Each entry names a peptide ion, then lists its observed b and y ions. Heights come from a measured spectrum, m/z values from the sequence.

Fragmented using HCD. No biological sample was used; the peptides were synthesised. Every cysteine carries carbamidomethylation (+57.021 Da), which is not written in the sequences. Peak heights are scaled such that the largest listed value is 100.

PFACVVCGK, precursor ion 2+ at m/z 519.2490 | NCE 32
147.113:7 <y1+>
204.134:17 <y2+>
245.128:46 <b2+>
316.166:19 <b3+>
361.670:3 <y6++>
364.165:65 <y3+>
463.233:36 <y4+>
470.723:2 <y8++>
476.196:12 <b4+>
562.302:18 <y5+>
575.265:10 <b5+>
674.333:3 <b6+>
722.332:39 <y6+>
793.370:100 <y7+>
940.438:63 <y8+>

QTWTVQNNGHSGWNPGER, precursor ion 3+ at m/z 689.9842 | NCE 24
175.119:2 <y1+>
230.114:20 <b2+>
458.236:10 <y4+>
548.750:6 <y10++>
572.279:8 <y5+>
605.771:7 <y11++>
662.792:38 <y12++>
726.822:100 <y13++>
758.358:3 <y6+>
776.356:69 <y14++>
815.379:2 <y7+>
826.880:71 <y15++>
902.411:13 <y8+>
919.919:75 <y16++>
970.443:7 <y17++>

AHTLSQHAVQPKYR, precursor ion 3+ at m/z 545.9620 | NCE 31
175.119:8 <y1+>
209.103:78 <b2+>
282.169:4 <y4++>
310.151:12 <b3+>
338.182:4 <y2+>
346.198:1 <y5++>
388.196:24 <b7++>
395.732:1 <y6++>
423.235:1 <b4+>
423.714:21 <b8++>
431.251:6 <y7++>
473.249:7 <b9++>
499.780:18 <y8++>
537.278:14 <b10++>
563.330:50 <y4+>
563.809:3 <y9++>
607.325:23 <y10++>
638.326:13 <b6+>
663.867:26 <y11++>
691.389:28 <y5+>
714.391:100 <y12++>
775.385:1 <b7+>
782.921:2 <y13++>
790.457:39 <y6+>
861.494:26 <y7+>
945.490:1 <b9+>
998.553:10 <y8+>
1213.644:2 <y10+>

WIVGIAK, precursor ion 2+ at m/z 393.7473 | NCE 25
147.113:12 <y1+>
218.150:22 <y2+>
300.171:17 <b2+>
331.234:5 <y3+>
388.255:24 <y4+>
456.261:1 <b4+>
487.324:100 <y5+>
600.408:49 <y6+>

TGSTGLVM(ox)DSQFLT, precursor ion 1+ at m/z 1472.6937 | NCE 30
246.108:10 <b3+>
404.178:13 <b5+>
508.277:12 <y4+>
517.262:99 <b6+>
616.330:100 <b7+>
763.365:41 <b8+>
857.371:21 <y7+>
878.392:61 <b9+>
965.424:36 <b10+>
1093.483:43 <b11+>
1240.551:41 <b12+>

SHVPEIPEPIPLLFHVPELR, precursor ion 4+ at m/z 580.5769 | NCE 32
175.119:4 <y1+>
225.098:17 <b2+>
257.653:1 <y4++>
275.635:1 <b5++>
288.203:5 <y2+>
324.167:55 <b3+>
332.177:1 <b6++>
375.716:5 <y6++>
380.703:5 <b7++>
407.577:3 <y10+++>
421.219:1 <b4+>
445.224:1 <b8++>
449.251:2 <y7++>
477.622:1 <y12+++>
493.751:2 <b9++>
505.793:7 <y8++>
514.298:28 <y4+>
550.262:27 <b5+>
552.987:7 <y14+++>
562.335:2 <y9++>
610.861:100 <y10++>
613.367:11 <y5+>
663.346:45 <b6+>
667.403:4 <y11++>
715.930:36 <y12++>
750.426:16 <y6+>
780.451:2 <y13++>
785.437:1 <b14++>
828.977:6 <y14++>
889.441:11 <b8+>
897.494:15 <y7+>
1010.578:5 <y8+>
1123.662:2 <y9+>
1220.715:12 <y10+>
1430.852:1 <y12+>